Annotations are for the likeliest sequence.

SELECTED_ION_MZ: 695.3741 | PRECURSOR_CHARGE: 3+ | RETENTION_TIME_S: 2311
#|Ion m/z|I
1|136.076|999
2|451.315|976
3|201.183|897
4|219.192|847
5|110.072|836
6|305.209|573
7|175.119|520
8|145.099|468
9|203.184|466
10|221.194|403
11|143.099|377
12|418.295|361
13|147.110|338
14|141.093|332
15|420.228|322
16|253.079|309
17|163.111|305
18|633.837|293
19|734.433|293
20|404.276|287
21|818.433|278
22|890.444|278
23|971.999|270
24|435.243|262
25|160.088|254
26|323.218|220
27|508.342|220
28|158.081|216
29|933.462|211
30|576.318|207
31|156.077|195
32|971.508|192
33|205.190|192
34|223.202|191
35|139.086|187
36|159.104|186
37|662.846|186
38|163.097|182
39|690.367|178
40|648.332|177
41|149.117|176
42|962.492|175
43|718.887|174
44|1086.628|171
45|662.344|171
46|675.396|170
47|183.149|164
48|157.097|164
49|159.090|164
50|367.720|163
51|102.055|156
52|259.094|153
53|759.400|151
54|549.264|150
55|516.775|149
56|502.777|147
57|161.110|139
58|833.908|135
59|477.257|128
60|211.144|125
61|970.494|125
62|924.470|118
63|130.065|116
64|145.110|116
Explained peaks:
175.12 → y1 +R
160.09 → y3 2+ +SG
420.23 → y4 +T
549.26 → y5 +E
648.33 → y6 +V
818.43 → y8 +GL
933.46 → y9 +D
833.91 → y15 2+
418.30 → b1 +[+304.2054]-I
576.32 → b7 2+
633.84 → b8 2+ +D
662.34 → b9 2+ +G
718.89 → b10 2+ +L
102.06 → imm E
136.08 → imm Y
662.85 → b9 2+ iso1
Sequence: [+304.2054]-IYRIEGDDGLVETSGR, probability 90%
Mods: an iTRAQ 8-plex tag on the N-terminus
Calculated mass: 2083.0853 Da
Precursor error: +7.3 ppm
Bonds covered: 9 of 15
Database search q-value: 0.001
Organism: Penaeus vannamei
Precursor neutral mass: 2083.100 Da
Order taken from the database: Y2-D7, S14-G15

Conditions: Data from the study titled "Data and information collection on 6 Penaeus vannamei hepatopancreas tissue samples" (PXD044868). Source organism: Penaeus vannamei. Conditions of this sample: material: hepatopancreas; treatment: white spot syndrome virus infection; time: 12 h post infection. Protease: trypsin. Instrument of acquisition: Q Exactive HF.